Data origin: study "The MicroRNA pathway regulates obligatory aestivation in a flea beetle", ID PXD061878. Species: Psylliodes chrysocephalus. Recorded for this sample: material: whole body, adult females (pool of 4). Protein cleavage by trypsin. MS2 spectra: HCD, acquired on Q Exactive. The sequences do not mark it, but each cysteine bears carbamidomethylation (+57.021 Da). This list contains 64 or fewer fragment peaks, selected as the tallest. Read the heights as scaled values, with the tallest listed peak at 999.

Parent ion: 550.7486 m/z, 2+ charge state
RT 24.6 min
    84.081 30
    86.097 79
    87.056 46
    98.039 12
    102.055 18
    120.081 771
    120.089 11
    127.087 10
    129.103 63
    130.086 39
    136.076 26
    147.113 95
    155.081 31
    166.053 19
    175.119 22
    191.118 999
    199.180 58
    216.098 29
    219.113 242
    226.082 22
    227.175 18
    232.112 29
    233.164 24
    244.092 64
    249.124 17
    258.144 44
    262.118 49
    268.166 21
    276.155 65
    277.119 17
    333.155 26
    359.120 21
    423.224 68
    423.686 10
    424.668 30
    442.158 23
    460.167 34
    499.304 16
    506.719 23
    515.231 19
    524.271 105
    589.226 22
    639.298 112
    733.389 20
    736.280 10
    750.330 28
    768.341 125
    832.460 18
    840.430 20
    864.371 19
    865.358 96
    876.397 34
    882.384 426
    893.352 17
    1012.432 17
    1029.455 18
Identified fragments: 147.11 is y1 | 276.16 is y2 | 423.22 is y3 | 524.27 is y4 | 639.30 is y5 | 768.34 is y6 | 882.38 is y7 | 1029.46 is y8 | 515.23 is y8++ | 219.11 is b2 | 333.16 is b3 | 129.10 is y1-H2O | 130.09 is y1-NH3 | 258.14 is y2-H2O | 750.33 is y6-H2O | 864.37 is y7-H2O | 865.36 is y7-NH3 | 1012.43 is y8-NH3 | 506.72 is y8-NH3++ | 191.12 is a2 | 216.10 is int(NE-CO) | 226.08 is int(NE-H2O) | 244.09 is int(NE) | 249.12 is int(TF) | 262.12 is int(FN) | 277.12 is int(FE) | 359.12 is int(NED) | 460.17 is int(NEDT) | 84.08 is immonium K-NH3 | 87.06 is immonium N | 102.06 is immonium E | 120.08 is immonium F
Best hit: AFNEDTFEK - very high, 99%
Modified residues: none | Formula: C49H69N11O18 | Error: +0.4 ppm | Residues whose order the peaks leave open: none